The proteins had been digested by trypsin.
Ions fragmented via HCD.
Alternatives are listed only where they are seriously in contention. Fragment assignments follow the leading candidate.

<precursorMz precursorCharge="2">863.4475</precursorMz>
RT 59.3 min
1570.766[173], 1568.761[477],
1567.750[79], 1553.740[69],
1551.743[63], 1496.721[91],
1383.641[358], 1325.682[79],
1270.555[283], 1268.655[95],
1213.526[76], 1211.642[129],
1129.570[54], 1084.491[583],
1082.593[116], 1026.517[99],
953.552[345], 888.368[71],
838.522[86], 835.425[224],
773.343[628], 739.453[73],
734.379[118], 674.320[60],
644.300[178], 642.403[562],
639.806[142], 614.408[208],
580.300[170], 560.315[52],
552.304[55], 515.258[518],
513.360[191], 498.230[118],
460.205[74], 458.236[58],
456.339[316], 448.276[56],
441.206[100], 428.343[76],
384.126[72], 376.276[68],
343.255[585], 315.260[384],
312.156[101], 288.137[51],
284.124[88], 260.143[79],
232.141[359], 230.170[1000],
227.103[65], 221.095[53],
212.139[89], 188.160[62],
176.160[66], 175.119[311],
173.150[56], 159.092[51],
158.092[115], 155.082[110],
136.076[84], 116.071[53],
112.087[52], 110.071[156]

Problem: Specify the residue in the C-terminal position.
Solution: Arginine, R.

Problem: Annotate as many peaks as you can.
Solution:
y1	175.119
y2	232.141
y4	458.236
y5	515.258
y6	644.300
y7	773.343
y8	888.368
y10	1084.491
y11	1213.526
y12	1270.555
y13	1383.641
b1	343.255
b2	456.339
b3	513.360
b4	642.403
b5	739.453
b6	838.522
b7	953.552
b8	1082.593
b9	1211.642
b10	1268.655
y1-NH3	158.092
y4-NH3	441.206
y5-NH3	498.230
a1	315.260
a2	428.343
a4	614.408
internal-GP	155.082
internal-EP	227.103
internal-GEP	284.124
internal-PVD	312.156
imm(R-NH3)	112.087
whole tag	230.170

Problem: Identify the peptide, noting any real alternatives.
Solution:
  [+229.1629]-LLGEPVDEEGPEGR [99%]

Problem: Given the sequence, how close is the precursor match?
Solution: Calculation gives m/z 863.4465, hence an error of +1.2 ppm.

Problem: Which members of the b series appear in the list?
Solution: b1, b2, b3, b4, b5, b6, b7, b8, b9 and b10.